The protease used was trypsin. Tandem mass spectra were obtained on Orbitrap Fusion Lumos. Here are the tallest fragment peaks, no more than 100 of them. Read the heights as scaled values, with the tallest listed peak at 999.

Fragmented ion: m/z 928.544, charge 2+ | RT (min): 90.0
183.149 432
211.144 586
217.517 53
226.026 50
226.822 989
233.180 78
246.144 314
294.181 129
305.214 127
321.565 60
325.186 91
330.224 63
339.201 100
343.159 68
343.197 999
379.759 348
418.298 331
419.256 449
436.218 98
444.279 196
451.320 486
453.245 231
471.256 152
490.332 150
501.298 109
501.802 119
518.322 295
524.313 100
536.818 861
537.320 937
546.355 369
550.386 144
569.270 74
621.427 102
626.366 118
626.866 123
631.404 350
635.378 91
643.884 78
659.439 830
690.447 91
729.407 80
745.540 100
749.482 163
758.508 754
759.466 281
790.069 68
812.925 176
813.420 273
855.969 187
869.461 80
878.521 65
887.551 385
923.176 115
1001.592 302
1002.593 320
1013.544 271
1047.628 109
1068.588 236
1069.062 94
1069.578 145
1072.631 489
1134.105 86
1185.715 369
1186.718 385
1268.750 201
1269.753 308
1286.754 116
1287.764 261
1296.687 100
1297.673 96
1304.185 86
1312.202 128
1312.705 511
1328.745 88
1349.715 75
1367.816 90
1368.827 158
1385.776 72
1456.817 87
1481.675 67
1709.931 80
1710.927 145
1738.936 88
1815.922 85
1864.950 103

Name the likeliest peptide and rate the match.
1. [+304.2071]-LQLVENALTVQPLN, very strong, 99%

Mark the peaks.
246.14,y(2)+
305.21,tag ion
325.19,y(3)-H2O+
339.20,int(QPL)
343.16,int(VEN)
343.20,y(3)+
418.30,b(1)+
453.25,y(4)-H2O+
471.26,y(4)+
546.36,b(2)+
659.44,b(3)+
758.51,b(4)+
887.55,b(5)+
1001.59,b(6)+
1002.59,b(6)+ isotope
1072.63,b(7)+
1185.72,b(8)+
1186.72,b(8)+ isotope
1268.75,b(9)-H2O+
1269.75,b(9)-H2O+ isotope
1286.75,b(9)+
1367.82,b(10)-H2O+